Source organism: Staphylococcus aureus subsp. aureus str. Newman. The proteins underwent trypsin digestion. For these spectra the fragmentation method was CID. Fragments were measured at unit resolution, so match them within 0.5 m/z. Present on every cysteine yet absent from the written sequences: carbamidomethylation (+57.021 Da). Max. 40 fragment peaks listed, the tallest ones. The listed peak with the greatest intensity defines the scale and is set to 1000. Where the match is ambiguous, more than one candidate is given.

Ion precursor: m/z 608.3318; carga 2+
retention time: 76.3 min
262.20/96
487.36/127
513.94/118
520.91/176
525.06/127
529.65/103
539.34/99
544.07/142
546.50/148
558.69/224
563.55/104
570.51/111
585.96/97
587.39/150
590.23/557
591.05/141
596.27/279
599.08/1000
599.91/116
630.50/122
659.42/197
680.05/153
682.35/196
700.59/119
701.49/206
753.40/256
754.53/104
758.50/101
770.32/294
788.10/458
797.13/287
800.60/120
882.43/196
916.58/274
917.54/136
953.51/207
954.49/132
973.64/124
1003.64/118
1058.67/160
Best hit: [Delta:H(2)C(2)]-ADSGTVIQAISK (outside chance)
Measured neutral mass: 1214.649 Da
Assigned peaks:
mz,ion
599.08,prec-H2O++
916.58,y9
659.42,y6
546.50,y5
917.54,y9 isotope
1003.64,y10
758.50,y7
539.34,b6-H2O